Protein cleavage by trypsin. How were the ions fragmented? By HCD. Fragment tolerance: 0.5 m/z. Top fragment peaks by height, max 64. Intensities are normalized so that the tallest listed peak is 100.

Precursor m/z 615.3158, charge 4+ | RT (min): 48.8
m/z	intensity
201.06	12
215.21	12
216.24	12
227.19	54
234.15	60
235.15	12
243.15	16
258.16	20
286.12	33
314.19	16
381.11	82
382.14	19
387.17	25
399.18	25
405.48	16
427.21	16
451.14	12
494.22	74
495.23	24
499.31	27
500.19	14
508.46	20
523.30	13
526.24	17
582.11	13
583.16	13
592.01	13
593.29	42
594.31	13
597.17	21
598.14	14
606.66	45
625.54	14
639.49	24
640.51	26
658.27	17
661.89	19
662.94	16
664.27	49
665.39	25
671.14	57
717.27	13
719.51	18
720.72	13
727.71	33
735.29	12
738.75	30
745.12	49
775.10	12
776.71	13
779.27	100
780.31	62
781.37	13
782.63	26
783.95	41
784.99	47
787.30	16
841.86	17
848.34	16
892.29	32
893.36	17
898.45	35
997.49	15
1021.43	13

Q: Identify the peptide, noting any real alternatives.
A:
1. LIEALHMKDEPC(cam)EIDAVIFSK 0.90
2. LIEALHMKEEPC(cam)DIDAVIFSK 0.10
Another sequence also explains some of the peaks.

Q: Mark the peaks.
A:
- 227.19: b2
- 234.15: y2
- 381.11: y3
- 382.14: y3 isotope
- 427.21: b4
- 494.22: y4
- 495.23: y4 isotope
- 526.24: b9++
- 593.29: y5
- 594.31: y5 isotope
- 639.49: b11++
- 664.27: y6
- 665.39: y6 isotope
- 719.51: b12++
- 779.27: y7
- 780.31: y7 isotope
- 782.63: y20+++
- 783.95: b13++
- 892.29: y8
- 893.36: y8 isotope
- 1021.43: y9

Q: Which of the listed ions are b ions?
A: b2, b4, b9, b11, b12 and b13.